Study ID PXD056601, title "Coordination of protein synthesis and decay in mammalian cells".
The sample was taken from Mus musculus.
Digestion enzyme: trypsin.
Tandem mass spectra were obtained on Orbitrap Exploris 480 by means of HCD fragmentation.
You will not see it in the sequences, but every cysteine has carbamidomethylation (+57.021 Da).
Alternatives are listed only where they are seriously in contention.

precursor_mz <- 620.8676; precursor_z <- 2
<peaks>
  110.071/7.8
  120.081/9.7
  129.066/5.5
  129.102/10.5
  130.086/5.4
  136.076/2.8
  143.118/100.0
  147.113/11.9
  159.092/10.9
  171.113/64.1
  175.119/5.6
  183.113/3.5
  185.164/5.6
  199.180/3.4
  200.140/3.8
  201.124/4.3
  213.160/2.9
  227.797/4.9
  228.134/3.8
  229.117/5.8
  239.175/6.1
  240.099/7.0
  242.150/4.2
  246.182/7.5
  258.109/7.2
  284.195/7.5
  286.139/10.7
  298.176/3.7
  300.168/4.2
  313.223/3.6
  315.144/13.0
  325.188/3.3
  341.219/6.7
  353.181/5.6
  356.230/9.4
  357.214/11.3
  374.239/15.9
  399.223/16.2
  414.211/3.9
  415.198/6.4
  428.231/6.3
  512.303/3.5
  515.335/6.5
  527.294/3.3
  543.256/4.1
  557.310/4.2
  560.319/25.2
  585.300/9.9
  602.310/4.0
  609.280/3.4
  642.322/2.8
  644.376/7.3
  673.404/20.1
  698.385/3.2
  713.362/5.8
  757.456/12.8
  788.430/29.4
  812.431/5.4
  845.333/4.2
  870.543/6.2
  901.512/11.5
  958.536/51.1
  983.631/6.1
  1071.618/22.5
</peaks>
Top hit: EQLILEGLLGR [0.90]
Modifications: none
Precursor error: +1.6 ppm
Matched intensity: 9%
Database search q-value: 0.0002
From protein: Protein deacetylase HDAC6 (Hdac6, Q9Z2V5)
Residues: 116-126
Protein's organism: Mus musculus
Identified fragments:
<peaks>
  110.071/7.8 = ?
  120.081/9.7 = ?
  129.066/5.5 = ?
  129.102/10.5 = ?
  130.086/5.4 = ?
  136.076/2.8 = ?
  143.118/100.0 = ?
  147.113/11.9 = ?
  159.092/10.9 = ?
  171.113/64.1 = ?
  175.119/5.6 = y1
  183.113/3.5 = ?
  185.164/5.6 = ?
  199.180/3.4 = ?
  200.140/3.8 = ?
  201.124/4.3 = ?
  213.160/2.9 = ?
  227.797/4.9 = ?
  228.134/3.8 = ?
  229.117/5.8 = ?
  239.175/6.1 = ?
  240.099/7.0 = b2-H2O
  242.150/4.2 = ?
  246.182/7.5 = ?
  258.109/7.2 = b2
  284.195/7.5 = ?
  286.139/10.7 = ?
  298.176/3.7 = ?
  300.168/4.2 = ?
  313.223/3.6 = ?
  315.144/13.0 = ?
  325.188/3.3 = ?
  341.219/6.7 = ?
  353.181/5.6 = b3-H2O
  356.230/9.4 = ?
  357.214/11.3 = ?
  374.239/15.9 = ?
  399.223/16.2 = ?
  414.211/3.9 = ?
  415.198/6.4 = ?
  428.231/6.3 = ?
  512.303/3.5 = ?
  515.335/6.5 = y5
  527.294/3.3 = ?
  543.256/4.1 = ?
  557.310/4.2 = ?
  560.319/25.2 = ?
  585.300/9.9 = ?
  602.310/4.0 = ?
  609.280/3.4 = ?
  642.322/2.8 = ?
  644.376/7.3 = y6
  673.404/20.1 = ?
  698.385/3.2 = ?
  713.362/5.8 = ?
  757.456/12.8 = y7
  788.430/29.4 = ?
  812.431/5.4 = ?
  845.333/4.2 = ?
  870.543/6.2 = y8
  901.512/11.5 = ?
  958.536/51.1 = ?
  983.631/6.1 = y9
  1071.618/22.5 = ?
</peaks>